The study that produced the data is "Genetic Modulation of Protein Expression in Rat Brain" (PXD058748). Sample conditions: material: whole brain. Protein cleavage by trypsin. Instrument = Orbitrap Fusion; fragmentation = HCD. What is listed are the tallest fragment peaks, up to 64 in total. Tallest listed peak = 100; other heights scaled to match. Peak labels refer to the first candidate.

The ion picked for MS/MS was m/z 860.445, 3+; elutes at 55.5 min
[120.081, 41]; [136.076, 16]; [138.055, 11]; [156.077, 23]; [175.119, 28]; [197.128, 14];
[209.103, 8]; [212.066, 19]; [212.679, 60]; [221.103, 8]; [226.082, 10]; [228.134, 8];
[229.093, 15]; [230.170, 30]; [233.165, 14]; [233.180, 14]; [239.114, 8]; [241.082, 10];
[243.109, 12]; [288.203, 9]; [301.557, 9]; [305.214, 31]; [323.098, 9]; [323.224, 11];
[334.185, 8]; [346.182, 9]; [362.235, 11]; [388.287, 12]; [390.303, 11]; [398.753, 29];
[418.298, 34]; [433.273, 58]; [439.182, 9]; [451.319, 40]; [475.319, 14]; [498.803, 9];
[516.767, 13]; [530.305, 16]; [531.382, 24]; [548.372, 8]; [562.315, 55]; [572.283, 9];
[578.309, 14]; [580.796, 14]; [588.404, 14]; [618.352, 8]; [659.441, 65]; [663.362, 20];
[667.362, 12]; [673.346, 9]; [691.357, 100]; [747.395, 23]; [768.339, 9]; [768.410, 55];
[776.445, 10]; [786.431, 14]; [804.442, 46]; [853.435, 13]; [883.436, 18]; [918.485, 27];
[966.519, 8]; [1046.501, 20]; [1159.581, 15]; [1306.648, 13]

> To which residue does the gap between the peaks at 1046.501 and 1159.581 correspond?
Taking the difference yields 113.080, in agreement with leucine or isoleucine (L/I), residue mass 113.084.

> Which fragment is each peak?
175.119: y1 +R | 288.203: y2 +L | 530.305: y4 +QN | 667.362: y5 +H | 334.185: y5²⁺ | 768.410: y6 +T | 883.436: y7 +D | 1046.501: y8 +Y | 1159.581: y9 +L | 1306.648: y10 +F | 433.273: b1 +[+304.2071]-Q | 562.315: b2 +E | 691.357: b3 +E | 804.442: b4 +L | 918.485: b5 +N | 673.346: b3-H2O | 786.431: b4-H2O | 663.362: a3 | 776.445: a4 | 221.103: internal TH-H2O | 228.134: internal LN | 229.093: internal NN | 239.114: internal TH | 243.109: internal NQ | 120.081: imm(F) | 136.076: imm(Y) | 305.214: tag ion

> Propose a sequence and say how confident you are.
[+304.2071]-QEELNNQLFLYDTHQNLR (prob. 99%)

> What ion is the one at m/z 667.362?
The peak at m/z 667.362 is assigned to y5, which represents the last 5 residues (HQNLR), charge 1+.

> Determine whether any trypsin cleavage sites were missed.
No site was missed.

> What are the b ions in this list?
b1, b2, b3, b4 and b5.